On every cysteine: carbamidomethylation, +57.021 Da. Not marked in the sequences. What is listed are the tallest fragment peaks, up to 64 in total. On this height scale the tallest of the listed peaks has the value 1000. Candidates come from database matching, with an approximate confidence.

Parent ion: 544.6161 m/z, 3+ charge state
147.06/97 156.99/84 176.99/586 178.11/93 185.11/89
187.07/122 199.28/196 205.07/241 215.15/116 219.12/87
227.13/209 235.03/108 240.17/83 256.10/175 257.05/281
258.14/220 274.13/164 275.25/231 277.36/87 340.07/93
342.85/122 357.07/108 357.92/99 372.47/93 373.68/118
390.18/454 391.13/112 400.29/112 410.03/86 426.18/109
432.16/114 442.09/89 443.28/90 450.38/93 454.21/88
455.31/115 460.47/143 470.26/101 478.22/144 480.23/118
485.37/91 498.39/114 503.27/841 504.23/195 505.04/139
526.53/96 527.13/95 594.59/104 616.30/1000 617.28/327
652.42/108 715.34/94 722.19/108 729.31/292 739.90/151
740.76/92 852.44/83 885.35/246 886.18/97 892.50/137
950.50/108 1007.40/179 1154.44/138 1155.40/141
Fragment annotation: 147.06 is y1 +K, 275.25 is y2 +Q, 390.18 is y3 +D, 503.27 is y4 +L, 616.30 is y5 +L, 729.31 is y6 +L, 892.50 is y7 +Y, 205.07 is b2 +GF, 478.22 is b5 +SSV, 187.07 is b2-H2O, 274.13 is b3-H2O, 885.35 is b8-H2O, 443.28 is b8-H2O(2+), 176.99 is a2, 391.13 is y3 iso1, 617.28 is y5 iso1, 886.18 is b8-H2O iso1
Hits: {"GFSSVFDYLLLDQK": "99%"}
Elemental formula: C77H114N16O23
Theoretical neutral mass: 1630.8243 Da
Precursor error: +1.3 ppm
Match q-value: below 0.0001
Measured neutral mass: 1630.826 Da
Order taken from the database: G1-F2, S3-V5, F6-D7

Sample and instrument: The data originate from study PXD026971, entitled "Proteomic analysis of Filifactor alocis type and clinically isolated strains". In terms of species, the sample is from Filifactor alocis. Conditions of this sample: material: cells; medium: fastidious anaerobe agar; time: 3 days; extract: tryptic digest (PreOmics iST). Proteins were proteolysed with trypsin. Spectra were acquired by HCD fragmentation; the instrument was Orbitrap Fusion. Fragment tolerance: 0.5 m/z.